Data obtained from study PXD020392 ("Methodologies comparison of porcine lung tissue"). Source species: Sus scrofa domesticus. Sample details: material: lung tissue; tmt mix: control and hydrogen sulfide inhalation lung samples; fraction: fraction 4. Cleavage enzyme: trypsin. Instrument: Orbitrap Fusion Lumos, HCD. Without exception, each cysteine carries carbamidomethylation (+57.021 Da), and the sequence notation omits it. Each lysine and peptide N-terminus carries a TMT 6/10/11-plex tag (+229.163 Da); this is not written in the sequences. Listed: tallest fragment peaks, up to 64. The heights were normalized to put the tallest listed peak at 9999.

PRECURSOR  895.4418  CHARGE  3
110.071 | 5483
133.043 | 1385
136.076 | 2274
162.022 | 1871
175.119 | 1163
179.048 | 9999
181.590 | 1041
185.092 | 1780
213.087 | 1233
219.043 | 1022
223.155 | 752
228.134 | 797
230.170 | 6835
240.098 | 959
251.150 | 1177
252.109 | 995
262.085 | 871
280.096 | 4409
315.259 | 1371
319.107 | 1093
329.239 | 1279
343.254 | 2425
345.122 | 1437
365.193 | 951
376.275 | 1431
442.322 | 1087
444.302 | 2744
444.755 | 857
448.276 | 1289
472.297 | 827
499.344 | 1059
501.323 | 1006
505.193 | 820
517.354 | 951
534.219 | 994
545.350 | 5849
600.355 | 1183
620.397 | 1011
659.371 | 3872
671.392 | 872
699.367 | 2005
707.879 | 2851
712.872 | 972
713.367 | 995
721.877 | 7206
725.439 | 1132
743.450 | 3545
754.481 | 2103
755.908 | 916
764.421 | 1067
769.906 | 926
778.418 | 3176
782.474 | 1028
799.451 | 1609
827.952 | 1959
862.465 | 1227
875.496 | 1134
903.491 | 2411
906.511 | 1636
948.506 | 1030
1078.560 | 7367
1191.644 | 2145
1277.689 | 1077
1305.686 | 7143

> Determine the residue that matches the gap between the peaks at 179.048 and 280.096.
Delta = 101.048; match: threonine (T) (residue mass 101.048).

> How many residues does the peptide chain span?
23 amino acid residues.

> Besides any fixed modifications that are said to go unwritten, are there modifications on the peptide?
Yes: oxidation on M17.

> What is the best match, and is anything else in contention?
LTTPTYGDLNHLVSATM(+15.99)SGVTTC - 99%

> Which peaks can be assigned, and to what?
immonium H 110.071; immonium C(cam) 133.043; immonium Y 136.076; y1 179.048; int HL-28 223.155; int LN 228.134; cleaved tag 230.170; int HL 251.150; int NH 252.109; y2-18 262.085; y2 280.096; a1 315.259; b1 343.254; int LNH 365.193; b2 444.302; a3 517.354; int PTYGD 534.219; b3 545.350; b11-18^2 712.872; b11-17^2 713.367; b11^2 721.877; b5-18 725.439; b5 743.450; b12-17^2 769.906; b12^2 778.418; b13^2 827.952; b14-18^2 862.465; b6 906.511; b16-18^2 948.506; b8 1078.560; b9 1191.644; a10 1277.689; b10 1305.686

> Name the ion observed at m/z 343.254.
The ion observed at m/z 343.254 is b1. It represents the first residue (L), charge 1+.